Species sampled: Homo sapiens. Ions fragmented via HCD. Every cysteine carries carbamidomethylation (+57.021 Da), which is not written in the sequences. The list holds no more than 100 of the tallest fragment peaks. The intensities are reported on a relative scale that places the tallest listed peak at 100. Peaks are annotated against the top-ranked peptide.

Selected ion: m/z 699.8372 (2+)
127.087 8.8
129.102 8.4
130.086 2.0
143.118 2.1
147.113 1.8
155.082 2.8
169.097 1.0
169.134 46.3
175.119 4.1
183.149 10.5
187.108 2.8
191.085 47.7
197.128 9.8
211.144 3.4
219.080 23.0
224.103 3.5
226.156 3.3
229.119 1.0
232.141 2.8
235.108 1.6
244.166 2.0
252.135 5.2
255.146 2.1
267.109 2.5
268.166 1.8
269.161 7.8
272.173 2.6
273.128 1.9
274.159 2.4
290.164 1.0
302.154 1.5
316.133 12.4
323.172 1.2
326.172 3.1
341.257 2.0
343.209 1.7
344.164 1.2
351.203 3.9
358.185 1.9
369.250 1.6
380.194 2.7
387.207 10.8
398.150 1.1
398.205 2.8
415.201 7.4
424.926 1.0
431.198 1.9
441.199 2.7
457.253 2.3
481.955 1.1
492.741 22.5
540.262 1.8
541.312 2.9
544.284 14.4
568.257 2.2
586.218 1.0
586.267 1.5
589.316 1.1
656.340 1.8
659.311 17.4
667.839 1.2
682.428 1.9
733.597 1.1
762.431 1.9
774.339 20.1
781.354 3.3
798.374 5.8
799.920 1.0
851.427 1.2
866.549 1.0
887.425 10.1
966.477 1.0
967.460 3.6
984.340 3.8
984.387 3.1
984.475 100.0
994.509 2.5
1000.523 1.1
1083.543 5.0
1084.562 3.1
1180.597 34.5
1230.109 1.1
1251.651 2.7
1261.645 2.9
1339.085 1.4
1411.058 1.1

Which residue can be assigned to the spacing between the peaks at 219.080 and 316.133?
Observed difference: 97.053. Matching residue: proline (P). Residue mass: 97.053.

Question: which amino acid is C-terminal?
A, alanine.

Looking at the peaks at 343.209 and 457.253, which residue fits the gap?
Observed difference: 114.044. Matching residue: asparagine (N). Residue mass: 114.043.

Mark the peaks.
187.108: y(2) +PA | 343.209: y(3) +R | 457.253: y(4) +N | 544.284: y(5) +S | 659.311: y(6) +D | 774.339: y(7) +D | 887.425: y(8) +L | 984.475: y(9) +P | 492.741: y(9)²⁺ | 1083.543: y(10) +V | 1180.597: y(11) +P | 219.080: b(2) +M[Oxidation]A | 316.133: b(3) +P | 415.201: b(4) +V | 169.097: y(2)-H2O | 155.082: b(2)-CH4SO | 252.135: b(3)-CH4SO | 351.203: b(4)-CH4SO | 191.085: a(2) | 387.207: a(4) | 667.839: p-CH4SO²⁺ | 169.134: internal PV-CO | 183.149: internal PL-CO | 197.128: internal PV | 211.144: internal PL | 229.119: internal LD | 268.166: internal APV | 326.172: internal PLD | 358.185: internal SNR | 441.199: internal PLDD

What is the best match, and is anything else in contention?
- M[Oxidation]APVPLDDSNRPA, probability 0.99

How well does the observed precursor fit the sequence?
The calculated m/z comes out at 699.8377, for an error of -0.8 ppm.